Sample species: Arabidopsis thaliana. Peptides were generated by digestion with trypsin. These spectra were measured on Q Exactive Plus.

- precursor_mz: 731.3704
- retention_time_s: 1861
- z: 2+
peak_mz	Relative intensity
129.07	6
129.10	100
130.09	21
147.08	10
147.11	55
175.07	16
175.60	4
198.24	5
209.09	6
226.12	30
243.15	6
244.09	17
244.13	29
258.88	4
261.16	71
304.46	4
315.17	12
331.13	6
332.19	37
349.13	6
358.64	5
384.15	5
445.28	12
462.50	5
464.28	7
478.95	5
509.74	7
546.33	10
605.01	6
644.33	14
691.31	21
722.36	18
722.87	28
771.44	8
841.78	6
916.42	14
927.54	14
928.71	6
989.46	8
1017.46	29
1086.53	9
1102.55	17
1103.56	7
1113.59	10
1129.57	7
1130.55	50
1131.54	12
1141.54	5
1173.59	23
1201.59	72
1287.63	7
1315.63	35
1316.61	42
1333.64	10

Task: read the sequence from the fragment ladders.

A precursor at m/z 731.3704 with charge 2+ means a neutral mass of 1460.726 Da.

Take water plus a proton (19.018) as the start and read the y series from the C-terminus:
y1 147.11: +128.09 = K
y2 261.16: +114.05 = N
y3 332.19: +71.03 = A
y4 445.28: +113.09 = L/I
y5 546.33: +101.05 = T
y7 771.44: +225.11 = perhaps P + Q (order unknown)
y8 927.54: +156.10 = R
y10 1113.59: +186.05 = perhaps A + D, or E + G (order unknown)
Subtracting the last y ion from MH+: 348.14 = an unresolved gap

b series from the N-terminal end, starting value H+ (1.007):
b2 175.07: +174.06 = perhaps A + C, or S + S (order unknown)
b4 349.13: +174.06 = perhaps A + C, or S + S (order unknown)
b ion 691.31: +342.18 = perhaps R + W (order unknown)
b ion 916.42: +225.11 = perhaps P + Q (order unknown)
b ion 1017.46: +101.04 = T
b ion 1130.55: +113.09 = L/I
b ion 1201.59: +71.04 = A
b ion 1315.63: +114.04 = N
Last b ion to MH+ minus water: 128.09 = K

So far the sequence reads (174.06 Da)(174.06 Da)(186.05 Da)R(225.11 Da)TLANK, with masses in place of the unread parts. L is written for L/I.

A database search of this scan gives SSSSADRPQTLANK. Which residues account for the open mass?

174.06: SS, 174.064 by calculation
174.06: SS, 174.064 by calculation
186.05: AD, 186.064 by calculation
225.11: PQ, 225.111 by calculation
Its calculated mass is 1460.722 Da, and the precursor gives 1460.726.

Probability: 99%
Peak assignments:
m/z 129.10: y1-H2O
m/z 1201.59: b12
m/z 261.16: y2
m/z 147.11: y1
m/z 1130.55: b11
m/z 332.19: y3
m/z 1315.63: b13
m/z 226.12: internal-PQ
m/z 244.13: y2-NH3
m/z 1017.46: b10
m/z 722.87: precursor-NH3²⁺
m/z 1173.59: a12
m/z 130.09: y1-NH3
m/z 691.31: b7
m/z 722.36: precursor-H2O²⁺
m/z 244.09: b3-H2O
m/z 1102.55: a11
m/z 175.07: b2
m/z 927.54: y8
m/z 644.33: y12²⁺
m/z 916.42: b9
m/z 445.28: y4
m/z 315.17: y3-NH3
m/z 1113.59: y10
m/z 546.33: y5
m/z 147.08: a2
m/z 989.46: a10
m/z 771.44: y7
m/z 1287.63: a13
m/z 464.28: y8²⁺
m/z 331.13: b4-H2O
m/z 349.13: b4
m/z 243.15: y2-H2O